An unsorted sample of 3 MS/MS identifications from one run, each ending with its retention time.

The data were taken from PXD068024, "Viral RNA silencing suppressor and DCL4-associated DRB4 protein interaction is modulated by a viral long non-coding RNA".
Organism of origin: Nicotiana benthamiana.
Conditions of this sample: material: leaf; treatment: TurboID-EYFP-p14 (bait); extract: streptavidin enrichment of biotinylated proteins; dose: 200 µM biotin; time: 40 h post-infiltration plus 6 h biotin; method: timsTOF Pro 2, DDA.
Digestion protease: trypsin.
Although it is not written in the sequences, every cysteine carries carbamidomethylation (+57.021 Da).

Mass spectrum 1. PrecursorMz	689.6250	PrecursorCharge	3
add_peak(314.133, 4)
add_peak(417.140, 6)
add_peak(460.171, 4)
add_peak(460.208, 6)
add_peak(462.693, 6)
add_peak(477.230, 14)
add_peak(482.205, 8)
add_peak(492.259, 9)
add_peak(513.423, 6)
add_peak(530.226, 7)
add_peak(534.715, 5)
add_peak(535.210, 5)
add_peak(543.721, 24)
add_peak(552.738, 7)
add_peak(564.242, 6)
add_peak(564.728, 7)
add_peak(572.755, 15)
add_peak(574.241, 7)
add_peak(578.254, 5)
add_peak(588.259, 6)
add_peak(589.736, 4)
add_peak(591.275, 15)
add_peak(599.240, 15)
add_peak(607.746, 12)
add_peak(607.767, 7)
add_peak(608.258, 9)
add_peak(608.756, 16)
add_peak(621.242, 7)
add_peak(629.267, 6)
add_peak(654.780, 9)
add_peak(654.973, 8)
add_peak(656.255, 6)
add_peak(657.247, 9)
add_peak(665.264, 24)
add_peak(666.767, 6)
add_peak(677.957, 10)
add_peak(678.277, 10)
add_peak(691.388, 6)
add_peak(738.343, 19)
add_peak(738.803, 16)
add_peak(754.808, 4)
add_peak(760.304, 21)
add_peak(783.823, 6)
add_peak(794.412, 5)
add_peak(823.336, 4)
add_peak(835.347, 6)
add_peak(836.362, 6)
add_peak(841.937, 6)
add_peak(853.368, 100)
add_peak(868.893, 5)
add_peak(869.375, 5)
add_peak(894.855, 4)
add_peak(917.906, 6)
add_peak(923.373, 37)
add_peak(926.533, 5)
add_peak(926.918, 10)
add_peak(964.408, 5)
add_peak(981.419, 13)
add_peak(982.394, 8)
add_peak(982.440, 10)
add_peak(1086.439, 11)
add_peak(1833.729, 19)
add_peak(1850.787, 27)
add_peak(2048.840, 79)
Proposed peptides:
- SENEKN(+0.98)GYYQDFNQDSK [probable, 95%]
Assigned peaks: 853.368 = y7, 923.373 = b8, 1850.787 = y15, 665.264 = b11^2+, 543.721 = b9^2+, 760.304 = b7, 1833.729 = b15, 738.343 = y6, 738.803 = b12^2+, 591.275 = y5, 572.755 = y9^2+, 599.240 = b10-17^2+, 477.230 = y4, 981.419 = y8, 607.746 = b10^2+, 1086.439 = b9, 482.205 = y8-18^2+, 574.241 = y5-17, 588.259 = b5, 656.255 = b11-18^2+, 460.208 = y4-17, 564.242 = y9-17^2+, 835.347 = y7-18, 535.210 = b9-17^2+, 964.408 = y8-17, 534.715 = b9-18^2+, 460.171 = b4
RT: 11.2 min

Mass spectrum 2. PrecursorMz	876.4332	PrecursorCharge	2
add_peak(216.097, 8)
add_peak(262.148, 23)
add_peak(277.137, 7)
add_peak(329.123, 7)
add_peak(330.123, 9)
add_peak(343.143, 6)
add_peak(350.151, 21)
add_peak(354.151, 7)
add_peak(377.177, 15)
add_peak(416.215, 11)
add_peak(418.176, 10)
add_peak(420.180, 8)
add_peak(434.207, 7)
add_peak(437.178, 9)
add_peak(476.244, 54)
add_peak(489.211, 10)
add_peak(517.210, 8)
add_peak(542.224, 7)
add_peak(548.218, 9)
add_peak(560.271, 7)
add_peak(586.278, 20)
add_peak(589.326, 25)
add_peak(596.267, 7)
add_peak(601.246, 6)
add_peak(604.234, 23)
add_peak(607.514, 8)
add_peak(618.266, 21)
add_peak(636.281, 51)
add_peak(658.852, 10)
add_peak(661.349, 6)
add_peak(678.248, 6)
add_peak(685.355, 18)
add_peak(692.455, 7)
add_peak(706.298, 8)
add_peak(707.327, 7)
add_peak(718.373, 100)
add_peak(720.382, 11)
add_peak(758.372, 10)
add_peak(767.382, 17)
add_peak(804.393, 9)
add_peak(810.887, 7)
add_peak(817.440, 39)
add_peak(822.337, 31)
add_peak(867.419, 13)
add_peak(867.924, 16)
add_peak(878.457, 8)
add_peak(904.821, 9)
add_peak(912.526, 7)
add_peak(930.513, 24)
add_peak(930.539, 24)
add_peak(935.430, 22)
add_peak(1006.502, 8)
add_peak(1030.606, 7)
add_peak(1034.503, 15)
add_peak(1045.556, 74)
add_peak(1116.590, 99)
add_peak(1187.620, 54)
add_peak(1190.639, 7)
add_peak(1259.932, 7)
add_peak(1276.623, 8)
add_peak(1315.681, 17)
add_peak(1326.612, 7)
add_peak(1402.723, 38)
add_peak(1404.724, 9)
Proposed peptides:
- AFMSQAADLVELVDSR [secure, 99%]
Assigned peaks: 718.373 = y6, 1116.590 = y10, 1045.556 = y9, 1187.620 = y11, 476.244 = y4, 636.281 = b6, 817.440 = y7, 1402.723 = y13, 822.337 = b8, 589.326 = y5, 930.513 = y8, 262.148 = y2, 935.430 = b9, 350.151 = b3, 618.266 = b6-18, 767.382 = y14^2+, 1315.681 = y12, 867.924 = precursor-17^2+, 377.177 = y3, 1034.503 = b10, 867.419 = precursor-18^2+, 758.372 = y14-18^2+, 418.176 = internal-MSQA, 437.178 = b4, 548.218 = b5-17, 216.097 = internal-SQ, 1276.623 = b12, 1006.502 = a10, 707.327 = b7, 912.526 = y8-18
RT: 47.9 min

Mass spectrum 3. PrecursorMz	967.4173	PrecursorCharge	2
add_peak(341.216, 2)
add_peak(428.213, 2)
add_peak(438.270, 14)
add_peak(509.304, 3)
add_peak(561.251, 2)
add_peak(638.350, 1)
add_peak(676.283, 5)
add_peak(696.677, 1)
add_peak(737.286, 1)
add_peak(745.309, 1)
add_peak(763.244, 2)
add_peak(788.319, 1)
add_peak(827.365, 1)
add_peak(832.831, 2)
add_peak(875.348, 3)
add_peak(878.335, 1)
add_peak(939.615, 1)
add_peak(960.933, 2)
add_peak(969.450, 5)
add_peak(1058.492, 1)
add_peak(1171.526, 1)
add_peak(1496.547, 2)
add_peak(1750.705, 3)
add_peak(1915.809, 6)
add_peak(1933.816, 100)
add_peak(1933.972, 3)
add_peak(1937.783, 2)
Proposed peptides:
- LASSSDDSDSSEDEAPPPK [secure, 99%]
Assigned peaks: 1933.816 = precursor, 438.270 = y4, 969.450 = y9, 676.283 = b7, 875.348 = y17^2+, 509.304 = y5, 1496.547 = b15, 341.216 = y3, 428.213 = b5-18, 561.251 = b6, 638.350 = y6, 788.319 = y15^2+, 878.335 = b9
RT: 9.0 min